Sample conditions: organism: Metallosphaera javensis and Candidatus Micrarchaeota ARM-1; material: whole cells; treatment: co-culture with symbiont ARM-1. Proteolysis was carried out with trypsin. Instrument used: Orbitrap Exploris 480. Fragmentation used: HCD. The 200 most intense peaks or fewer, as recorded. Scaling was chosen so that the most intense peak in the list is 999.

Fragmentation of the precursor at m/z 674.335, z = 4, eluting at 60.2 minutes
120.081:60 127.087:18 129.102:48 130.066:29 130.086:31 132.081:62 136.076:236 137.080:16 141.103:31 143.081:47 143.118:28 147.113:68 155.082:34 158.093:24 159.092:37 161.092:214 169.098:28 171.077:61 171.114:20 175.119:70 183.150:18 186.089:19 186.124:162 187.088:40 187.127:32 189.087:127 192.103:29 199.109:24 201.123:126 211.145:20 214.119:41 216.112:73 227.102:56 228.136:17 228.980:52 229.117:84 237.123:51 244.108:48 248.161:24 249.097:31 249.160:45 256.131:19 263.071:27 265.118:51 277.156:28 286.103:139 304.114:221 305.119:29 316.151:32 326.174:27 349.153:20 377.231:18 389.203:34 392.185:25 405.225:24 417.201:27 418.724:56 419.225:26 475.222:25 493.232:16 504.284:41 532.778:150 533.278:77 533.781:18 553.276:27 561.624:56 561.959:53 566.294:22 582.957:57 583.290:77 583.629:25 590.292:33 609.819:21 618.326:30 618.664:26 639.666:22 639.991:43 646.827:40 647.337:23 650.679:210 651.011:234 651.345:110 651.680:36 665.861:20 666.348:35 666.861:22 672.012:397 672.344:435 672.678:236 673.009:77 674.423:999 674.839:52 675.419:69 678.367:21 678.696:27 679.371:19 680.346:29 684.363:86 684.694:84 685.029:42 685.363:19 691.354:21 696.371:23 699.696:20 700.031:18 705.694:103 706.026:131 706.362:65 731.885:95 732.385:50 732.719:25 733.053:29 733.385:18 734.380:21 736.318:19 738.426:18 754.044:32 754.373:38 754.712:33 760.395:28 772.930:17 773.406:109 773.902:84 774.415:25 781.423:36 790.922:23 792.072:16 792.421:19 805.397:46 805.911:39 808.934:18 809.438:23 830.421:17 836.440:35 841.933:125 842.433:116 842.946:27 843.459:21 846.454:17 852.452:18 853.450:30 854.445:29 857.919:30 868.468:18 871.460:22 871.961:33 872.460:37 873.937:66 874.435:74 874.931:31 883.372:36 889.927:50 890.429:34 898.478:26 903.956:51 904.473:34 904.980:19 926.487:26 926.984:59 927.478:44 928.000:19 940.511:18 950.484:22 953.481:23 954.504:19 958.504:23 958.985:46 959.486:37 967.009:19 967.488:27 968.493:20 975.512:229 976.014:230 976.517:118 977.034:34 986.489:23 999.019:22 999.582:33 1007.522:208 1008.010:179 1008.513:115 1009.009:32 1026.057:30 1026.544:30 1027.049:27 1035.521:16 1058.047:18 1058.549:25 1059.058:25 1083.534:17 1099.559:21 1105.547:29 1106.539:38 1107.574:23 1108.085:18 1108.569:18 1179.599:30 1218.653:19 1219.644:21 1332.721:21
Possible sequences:
1. TSDLYTPGIHM(+15.99)AVLDLDKET(+27.99)GFAR 80%
Peak assignments: 672.344 is y18+++ isotope, 672.012 is y18+++, 136.076 is immonium Y, 672.678 is y18+++ 2nd isotope, 976.014 is y18-CH4SO++ isotope, 975.512 is y18-CH4SO++, 304.114 is b3, 161.092 is a2, 1007.522 is y18++, 532.778 is y9++, 286.103 is b3-H2O, 706.026 is y19+++ isotope, 189.087 is b2, 841.933 is y15-CH4SO++, 976.517 is y18-CH4SO++ 2nd isotope, 842.433 is y15-CH4SO++ isotope, 773.406 is y14-CH4SO++, 705.694 is y19+++, 731.885 is y13++, 773.902 is y14-CH4SO++ isotope, 583.290 is y15+++ isotope, 673.009 is y18+++ 3rd isotope, 533.278 is y9++ isotope, 874.435 is y15++ isotope, 175.119 is y1, 873.937 is y15++, 706.362 is y19+++ 2nd isotope, 171.077 is b2-H2O, 120.081 is immonium F, 926.984 is y17-CH4SO++, 582.957 is y15+++, 418.724 is y7++, 265.118 is int(YT), 732.385 is y13++ isotope, 805.397 is y14++, 958.985 is y17++, 249.160 is int(LY-CO), 927.478 is y17-CH4SO++ isotope, 646.827 is y11++, 959.486 is y17++ isotope, 836.440 is y7, 155.082 is int(PG), 389.203 is a4, 590.292 is y10++, 316.151 is int(SDL), 874.931 is y15++ 2nd isotope, 305.119 is b3 isotope, 143.118 is int(GI-CO), 277.156 is int(LY), 417.201 is b4, 419.225 is y7++ isotope, 392.185 is int(DLY), 583.629 is y15+++ 2nd isotope, 1059.058 is y19++ 2nd isotope, 1058.549 is y19++ isotope, 199.109 is int(TP), 158.093 is y1-NH3, 405.225 is int(PGIH), 696.371 is y12++, 950.484 is y17-NH3++, 999.019 is y18-NH3++, 639.666 is y17+++, 171.114 is int(GI), 256.131 is int(TPG), 533.781 is y9++ 2nd isotope, 1058.047 is y19++, 127.087 is int(PG-CO), 137.080 is immonium Y isotope, 493.232 is int(DLYT)